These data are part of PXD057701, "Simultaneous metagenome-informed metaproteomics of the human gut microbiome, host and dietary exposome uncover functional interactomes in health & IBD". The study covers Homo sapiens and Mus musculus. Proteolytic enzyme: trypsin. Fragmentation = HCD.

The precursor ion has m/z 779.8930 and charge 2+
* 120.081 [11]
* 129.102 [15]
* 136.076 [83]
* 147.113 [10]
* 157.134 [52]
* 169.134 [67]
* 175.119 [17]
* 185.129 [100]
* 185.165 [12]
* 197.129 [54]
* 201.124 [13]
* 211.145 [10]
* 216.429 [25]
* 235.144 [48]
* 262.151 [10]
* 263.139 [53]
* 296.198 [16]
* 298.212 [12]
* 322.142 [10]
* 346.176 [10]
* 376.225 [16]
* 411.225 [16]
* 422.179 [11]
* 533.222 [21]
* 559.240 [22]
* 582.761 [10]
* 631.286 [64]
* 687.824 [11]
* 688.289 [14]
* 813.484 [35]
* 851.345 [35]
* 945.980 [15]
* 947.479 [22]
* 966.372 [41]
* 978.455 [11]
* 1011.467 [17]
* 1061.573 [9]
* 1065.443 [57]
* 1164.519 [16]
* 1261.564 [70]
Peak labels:
- Imm-Y, 136.076
- a2, 157.134
- PV-CO internal, 169.134
- y1, 175.119
- b2, 185.129
- PV internal, 197.129
- LP internal, 211.145
- y2, 262.151
- PVV internal, 296.198
- b3, 298.212
- PVVD internal, 411.225
- y3, 422.179
- y8++, 533.222
- y4, 559.240
- y9++, 582.761
- y10++, 631.286
- y11++, 687.824
- y5, 688.289
- y6, 851.345
- y7, 966.372
- y8, 1065.443
- y9, 1164.519
- y10, 1261.564
Assignment: ALLPVVDYEHC[+57.0215]SR, 99%
PTMs: carbamidomethylation on C11
Molecular formula: C68H107N19O21S
Precursor error: +6.7 ppm
Share of listed intensity explained: 71%
Measured neutral mass: 1557.771 Da
Specificity: one end was not made by the enzyme